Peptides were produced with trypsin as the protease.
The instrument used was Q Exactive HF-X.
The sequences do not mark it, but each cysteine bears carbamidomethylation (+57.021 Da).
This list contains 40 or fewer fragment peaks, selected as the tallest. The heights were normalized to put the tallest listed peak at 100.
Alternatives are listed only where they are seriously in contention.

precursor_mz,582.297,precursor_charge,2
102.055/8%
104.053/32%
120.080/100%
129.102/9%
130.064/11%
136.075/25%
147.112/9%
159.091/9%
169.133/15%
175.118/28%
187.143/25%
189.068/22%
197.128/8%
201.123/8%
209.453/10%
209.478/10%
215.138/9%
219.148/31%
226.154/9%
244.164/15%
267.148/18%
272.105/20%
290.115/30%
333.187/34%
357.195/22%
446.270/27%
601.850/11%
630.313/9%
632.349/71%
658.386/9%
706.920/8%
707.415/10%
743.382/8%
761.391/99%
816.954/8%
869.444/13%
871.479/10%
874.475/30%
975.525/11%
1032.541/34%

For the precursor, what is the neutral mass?
The m/z less the proton mass (1.00728), all multiplied by 2, is 1162.579 Da.

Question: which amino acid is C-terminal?
R = arginine.

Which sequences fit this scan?
MGTIEWLGTR
Probability correct: 99%
Also possible: n/a

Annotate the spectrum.
175.118 = y1 | 333.187 = y3 | 446.270 = y4 | 632.349 = y5 | 761.391 = y6 | 874.475 = y7 | 975.525 = y8 | 1032.541 = y9 | 189.068 = b2 | 290.115 = b3 | 743.382 = y6-H2O | 272.105 = b3-H2O | 187.143 = TI-CO internal | 197.128 = TI-H2O internal | 215.138 = TI internal | 102.055 = immonium E | 104.053 = immonium M | 159.091 = immonium W

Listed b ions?
b2 and b3.